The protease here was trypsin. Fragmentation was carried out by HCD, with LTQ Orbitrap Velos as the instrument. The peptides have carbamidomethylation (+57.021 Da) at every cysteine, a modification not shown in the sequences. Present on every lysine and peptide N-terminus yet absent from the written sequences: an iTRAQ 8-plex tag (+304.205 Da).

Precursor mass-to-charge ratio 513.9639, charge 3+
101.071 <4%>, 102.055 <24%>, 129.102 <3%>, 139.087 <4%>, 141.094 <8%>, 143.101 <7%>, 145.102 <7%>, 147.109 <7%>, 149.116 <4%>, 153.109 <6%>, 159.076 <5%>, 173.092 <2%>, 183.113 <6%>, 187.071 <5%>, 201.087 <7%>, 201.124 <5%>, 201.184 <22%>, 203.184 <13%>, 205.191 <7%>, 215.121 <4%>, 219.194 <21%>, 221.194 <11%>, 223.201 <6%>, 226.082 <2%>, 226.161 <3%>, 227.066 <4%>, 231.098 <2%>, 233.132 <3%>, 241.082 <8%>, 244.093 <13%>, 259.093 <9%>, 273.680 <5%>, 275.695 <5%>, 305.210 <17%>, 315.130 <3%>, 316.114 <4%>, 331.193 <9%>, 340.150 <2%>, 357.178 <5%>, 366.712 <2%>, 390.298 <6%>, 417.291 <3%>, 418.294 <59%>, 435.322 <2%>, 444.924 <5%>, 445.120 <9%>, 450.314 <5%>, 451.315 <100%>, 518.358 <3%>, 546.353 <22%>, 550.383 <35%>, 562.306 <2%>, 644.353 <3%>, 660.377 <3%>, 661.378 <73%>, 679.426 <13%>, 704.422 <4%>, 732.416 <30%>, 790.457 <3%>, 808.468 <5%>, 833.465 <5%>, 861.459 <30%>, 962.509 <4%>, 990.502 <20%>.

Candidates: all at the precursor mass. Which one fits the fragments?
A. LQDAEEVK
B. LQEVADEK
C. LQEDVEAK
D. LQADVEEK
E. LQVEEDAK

Option: A; peptide: LQDAEEVK. b and y ion matches: 12 for A, 4 for B, 4 for C, 6 for D and 4 for E.

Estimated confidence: very high
Peak identities: y1 = 451.315, b3 = 661.378, b1 = 418.294, y2 = 550.383, b4 = 732.416, b5 = 861.459, immonium E = 102.055, b2 = 546.353, b6 = 990.502, intact tag = 305.210, y3 = 679.426, int. QD = 244.093, int. EE = 259.093, int. EE-H2O = 241.082, int. AE = 201.087, a1 = 390.298, int. DA-CO = 159.076, y4 = 808.468, y2^2+ = 275.695, int. DA = 187.071, a5 = 833.465, immonium Q = 101.071, a6 = 962.509, a4 = 704.422, int. DAE = 316.114, b3-NH3 = 644.353, y4-H2O = 790.457, a2 = 518.358, y1^2+ = 226.161, int. QDA = 315.130, int. AE-CO = 173.092, int. EE-CO = 231.098